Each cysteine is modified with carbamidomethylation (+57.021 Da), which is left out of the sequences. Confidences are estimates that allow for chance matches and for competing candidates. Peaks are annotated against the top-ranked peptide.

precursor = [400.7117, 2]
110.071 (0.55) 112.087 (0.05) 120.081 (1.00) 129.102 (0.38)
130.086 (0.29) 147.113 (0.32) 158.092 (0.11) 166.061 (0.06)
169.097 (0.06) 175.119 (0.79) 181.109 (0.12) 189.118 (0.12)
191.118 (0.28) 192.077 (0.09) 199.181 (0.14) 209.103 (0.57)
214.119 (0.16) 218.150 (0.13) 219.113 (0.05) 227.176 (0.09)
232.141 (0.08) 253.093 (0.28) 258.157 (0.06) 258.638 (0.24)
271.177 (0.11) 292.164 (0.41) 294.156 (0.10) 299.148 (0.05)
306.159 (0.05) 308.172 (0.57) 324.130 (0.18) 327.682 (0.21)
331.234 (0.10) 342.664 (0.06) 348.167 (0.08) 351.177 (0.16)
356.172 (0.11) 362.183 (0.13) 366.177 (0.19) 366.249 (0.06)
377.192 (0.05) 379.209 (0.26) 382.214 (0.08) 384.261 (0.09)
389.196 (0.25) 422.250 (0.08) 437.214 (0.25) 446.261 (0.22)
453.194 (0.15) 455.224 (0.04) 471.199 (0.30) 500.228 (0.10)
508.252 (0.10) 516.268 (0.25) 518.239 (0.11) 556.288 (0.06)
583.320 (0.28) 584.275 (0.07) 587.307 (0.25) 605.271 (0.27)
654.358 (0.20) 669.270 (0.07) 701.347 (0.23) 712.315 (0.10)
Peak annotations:
mz,ion
120.081,F immonium
175.119,y1
110.071,H immonium
379.209,y3
516.268,y4
587.307,y5
258.638,y4++
701.347,y6
351.177,y6++
214.119,b2
362.183,y3-NH3
158.092,y1-NH3
356.172,AHF internal
294.156,y5++
232.141,y2
342.664,y6-NH3++
112.087,R-NH3 immonium
Putative peptide: VNAHFGR
Chance of being right: 0.99
PTMs: none | Molecular formula: C35H53N13O9 | Mass error: -0.1 ppm | Residues the ladder does not order: none

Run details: The proteins underwent trypsin digestion. Fragmentation by HCD; spectra measured on Orbitrap Exploris 480.